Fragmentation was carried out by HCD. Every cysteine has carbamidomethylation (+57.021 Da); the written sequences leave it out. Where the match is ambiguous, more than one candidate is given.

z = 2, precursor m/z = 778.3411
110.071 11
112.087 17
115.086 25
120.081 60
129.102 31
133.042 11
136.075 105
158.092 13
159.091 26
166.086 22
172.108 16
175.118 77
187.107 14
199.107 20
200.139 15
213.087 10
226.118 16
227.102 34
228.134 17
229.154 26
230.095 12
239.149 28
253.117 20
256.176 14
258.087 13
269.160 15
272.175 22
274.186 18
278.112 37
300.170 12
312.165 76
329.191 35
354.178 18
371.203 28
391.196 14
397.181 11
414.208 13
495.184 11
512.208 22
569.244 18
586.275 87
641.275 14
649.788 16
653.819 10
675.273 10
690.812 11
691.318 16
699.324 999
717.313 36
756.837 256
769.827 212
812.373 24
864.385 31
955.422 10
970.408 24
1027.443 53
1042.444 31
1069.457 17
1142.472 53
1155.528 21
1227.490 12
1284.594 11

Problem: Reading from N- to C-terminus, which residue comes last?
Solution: Arginine, i.e. R.

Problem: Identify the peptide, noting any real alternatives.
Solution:
1. [+43.0058]-DVRDYFMPCPGR | very high

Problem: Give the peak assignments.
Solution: 112.087 imm. R-NH3, 120.081 imm. F, 133.042 imm. C(cam), 136.075 imm. Y, 158.092 y1-NH3, 175.118 y1, 256.176 internal-VR, 312.165 y3-NH3, 329.191 y3, 371.203 internal-VRD, 397.181 b3-NH3, 414.208 b3, 512.208 b4-NH3, 569.244 y5-NH3, 586.275 y5, 641.275 y10-NH3++, 649.788 y10++, 675.273 b5-NH3, 690.812 y11-NH3++, 691.318 y11-NH3++ isotope, 699.324 y11++, 717.313 y6, 769.827 prec-NH3++, 864.385 y7, 970.408 b7, 1027.443 y8, 1142.472 y9, 1227.490 b9